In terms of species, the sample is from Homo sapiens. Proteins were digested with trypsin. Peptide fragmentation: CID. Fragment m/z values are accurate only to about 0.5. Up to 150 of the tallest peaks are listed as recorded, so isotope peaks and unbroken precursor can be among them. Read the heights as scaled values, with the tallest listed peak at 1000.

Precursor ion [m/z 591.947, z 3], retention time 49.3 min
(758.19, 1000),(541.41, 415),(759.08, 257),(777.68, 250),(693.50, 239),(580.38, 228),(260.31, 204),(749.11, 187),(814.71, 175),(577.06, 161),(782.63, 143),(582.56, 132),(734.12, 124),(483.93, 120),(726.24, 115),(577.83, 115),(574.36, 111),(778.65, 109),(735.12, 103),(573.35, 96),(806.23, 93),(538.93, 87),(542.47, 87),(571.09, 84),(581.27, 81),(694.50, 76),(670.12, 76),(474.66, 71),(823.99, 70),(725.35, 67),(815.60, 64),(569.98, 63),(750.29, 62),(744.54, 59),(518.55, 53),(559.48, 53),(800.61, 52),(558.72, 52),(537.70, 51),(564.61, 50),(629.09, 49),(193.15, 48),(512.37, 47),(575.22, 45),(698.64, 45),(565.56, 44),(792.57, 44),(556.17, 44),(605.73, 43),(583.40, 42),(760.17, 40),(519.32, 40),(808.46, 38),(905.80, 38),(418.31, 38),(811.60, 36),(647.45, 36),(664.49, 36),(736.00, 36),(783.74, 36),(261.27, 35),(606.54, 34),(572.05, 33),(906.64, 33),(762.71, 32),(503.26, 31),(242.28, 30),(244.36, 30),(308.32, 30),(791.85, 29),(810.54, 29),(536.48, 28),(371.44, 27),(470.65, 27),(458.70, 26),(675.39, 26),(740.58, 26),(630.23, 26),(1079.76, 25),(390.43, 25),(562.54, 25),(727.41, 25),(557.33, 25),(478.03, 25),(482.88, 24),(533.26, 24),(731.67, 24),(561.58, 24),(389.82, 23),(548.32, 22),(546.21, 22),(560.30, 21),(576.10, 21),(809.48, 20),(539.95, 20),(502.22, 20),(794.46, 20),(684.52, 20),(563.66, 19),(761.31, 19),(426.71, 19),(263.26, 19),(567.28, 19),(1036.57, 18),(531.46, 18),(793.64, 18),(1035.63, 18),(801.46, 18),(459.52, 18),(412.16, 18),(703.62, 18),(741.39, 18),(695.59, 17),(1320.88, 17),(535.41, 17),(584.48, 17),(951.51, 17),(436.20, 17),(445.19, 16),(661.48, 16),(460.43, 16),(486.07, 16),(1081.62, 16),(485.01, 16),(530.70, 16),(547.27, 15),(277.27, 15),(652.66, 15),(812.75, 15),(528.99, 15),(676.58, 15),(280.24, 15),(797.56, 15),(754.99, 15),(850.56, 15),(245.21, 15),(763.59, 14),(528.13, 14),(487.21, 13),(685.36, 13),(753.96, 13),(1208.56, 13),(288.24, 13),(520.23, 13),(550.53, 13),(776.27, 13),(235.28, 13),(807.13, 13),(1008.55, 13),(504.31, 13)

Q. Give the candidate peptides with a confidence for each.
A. [Carbamidomethyl]-YSQKEDRYEEEIK (90%)

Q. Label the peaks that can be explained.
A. 260.31 (y2); 647.45 (y5); 810.54 (y6); 483.93 (y7 2+); 541.41 (y8 2+); 734.12 (y11 2+); 777.68 (y12 2+); 808.46 (b6); 758.19 (b11 2+); 814.71 (b12 2+); 749.11 (b11-H2O 2+); 193.15 (a1); 693.50 (b10 2+ or b5); 809.48 (b6 isotope)

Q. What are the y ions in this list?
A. y2, y5, y6, y7, y8, y11 and y12.

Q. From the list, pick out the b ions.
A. b6, b11 and b12.